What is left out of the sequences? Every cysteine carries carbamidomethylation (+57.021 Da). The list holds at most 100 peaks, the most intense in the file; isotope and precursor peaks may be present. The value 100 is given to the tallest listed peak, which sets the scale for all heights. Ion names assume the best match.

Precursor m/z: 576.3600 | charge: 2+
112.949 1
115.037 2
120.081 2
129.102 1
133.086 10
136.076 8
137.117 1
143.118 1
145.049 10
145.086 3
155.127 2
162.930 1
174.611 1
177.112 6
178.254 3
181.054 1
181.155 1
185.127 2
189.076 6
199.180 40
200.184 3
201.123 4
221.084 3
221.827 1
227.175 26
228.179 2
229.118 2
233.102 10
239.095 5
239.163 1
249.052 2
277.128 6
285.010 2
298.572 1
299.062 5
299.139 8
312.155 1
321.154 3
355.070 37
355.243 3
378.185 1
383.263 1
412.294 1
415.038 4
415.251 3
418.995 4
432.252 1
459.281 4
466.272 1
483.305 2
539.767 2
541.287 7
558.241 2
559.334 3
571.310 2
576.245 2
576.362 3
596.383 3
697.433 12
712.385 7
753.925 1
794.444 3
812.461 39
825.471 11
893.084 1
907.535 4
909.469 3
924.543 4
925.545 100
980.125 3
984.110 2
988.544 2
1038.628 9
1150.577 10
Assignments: 155.127 is y1 +K[+8.0142], 355.243 is y3 +LS, 483.305 is y4 +Q, 596.383 is y5 +L, 697.433 is y6 +T, 812.461 is y7 +D, 925.545 is y8 +L, 1038.628 is y9 +L, 227.175 is b2 +LL, 137.117 is y1-H2O, 466.272 is y4-NH3, 794.444 is y7-H2O, 907.535 is y8-H2O, 199.180 is a2, 576.362 is precursor²⁺, 201.123 is int LS, 229.118 is int LD, 200.184 is a2 iso1, 228.179 is b2 iso1
Proposed peptides:
* LLLDTLQLSK[+8.0142]: near certain, 99%
Mass error: +0.2 ppm
Backbone bonds with an ion: 8 of 9
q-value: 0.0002
Source protein: Phosphatidylinositol 3,4,5-trisphosphate 5-phosphatase 2 (INPPL1, O15357)
Position in protein: 1249-1258
Precursor neutral mass: 1150.705 Da

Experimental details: The biological source of the sample is Homo sapiens. Jurkat-PD-1-OST cells mixed with SILAC heavy (Lys8/Arg10) Raji cells plus SEE, lysed in n-dodecyl-β-maltoside, Strep-Tactin affinity purification, trypsin digestion; Orbitrap Fusion Lumos HCD data-dependent acquisition. Experimental condition: strain: Jurkat T cells with heavy-labelled Raji B cells; material: PD-1-OST affinity-purified complexes from cell lysate; extract: Strep-Tactin affinity purification. The proteins were cleaved with trypsin. The data come from Orbitrap Fusion Lumos. Fragment m/z values are singly charged equivalents where a charge could be assigned, and as recorded otherwise.